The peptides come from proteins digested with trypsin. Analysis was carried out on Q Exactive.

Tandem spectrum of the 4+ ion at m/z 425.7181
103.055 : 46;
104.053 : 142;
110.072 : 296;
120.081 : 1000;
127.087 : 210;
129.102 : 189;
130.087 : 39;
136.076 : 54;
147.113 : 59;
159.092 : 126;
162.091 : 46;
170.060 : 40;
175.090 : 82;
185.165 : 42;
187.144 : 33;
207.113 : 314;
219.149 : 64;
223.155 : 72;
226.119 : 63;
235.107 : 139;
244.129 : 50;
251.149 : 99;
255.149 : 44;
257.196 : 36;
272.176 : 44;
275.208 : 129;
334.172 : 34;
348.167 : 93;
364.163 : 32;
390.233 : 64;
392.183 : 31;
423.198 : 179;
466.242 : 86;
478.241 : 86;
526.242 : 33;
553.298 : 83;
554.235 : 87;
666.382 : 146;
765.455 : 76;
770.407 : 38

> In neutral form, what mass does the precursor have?
Take the m/z, subtract 1.00728, multiply what remains by 4, and you get 1698.843 Da.

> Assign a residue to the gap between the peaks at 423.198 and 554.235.
The spacing comes out at 131.037. That corresponds to methionine (M), residue mass 131.040.

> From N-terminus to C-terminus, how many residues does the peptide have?
The peptide has 14 residues.

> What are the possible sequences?
#1 HLDGMFSFVLYDKK, 0.99

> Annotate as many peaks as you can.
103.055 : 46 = n/a;
104.053 : 142 = M immonium;
110.072 : 296 = H immonium;
120.081 : 1000 = F immonium;
127.087 : 210 = n/a;
129.102 : 189 = y1-H2O;
130.087 : 39 = y1-NH3;
136.076 : 54 = Y immonium;
147.113 : 59 = y1;
159.092 : 126 = n/a;
162.091 : 46 = n/a;
170.060 : 40 = n/a;
175.090 : 82 = n/a;
185.165 : 42 = n/a;
187.144 : 33 = n/a;
207.113 : 314 = int FS-CO;
219.149 : 64 = n/a;
223.155 : 72 = a2;
226.119 : 63 = n/a;
235.107 : 139 = int FS;
244.129 : 50 = int DK;
251.149 : 99 = b2;
255.149 : 44 = n/a;
257.196 : 36 = y2-H2O;
272.176 : 44 = n/a;
275.208 : 129 = y2;
334.172 : 34 = n/a;
348.167 : 93 = b3-H2O;
364.163 : 32 = n/a;
390.233 : 64 = y3;
392.183 : 31 = int LYD;
423.198 : 179 = b4;
466.242 : 86 = n/a;
478.241 : 86 = n/a;
526.242 : 33 = a5;
553.298 : 83 = y4;
554.235 : 87 = b5;
666.382 : 146 = y5;
765.455 : 76 = y6;
770.407 : 38 = n/a

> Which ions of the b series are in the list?
b2, b4 and b5.

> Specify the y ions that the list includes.
y1, y2, y3, y4, y5 and y6.

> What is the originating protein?
asparagine synthase (glutamine-hydrolyzing) (NCU04303, Q1K728), residues 116 to 129.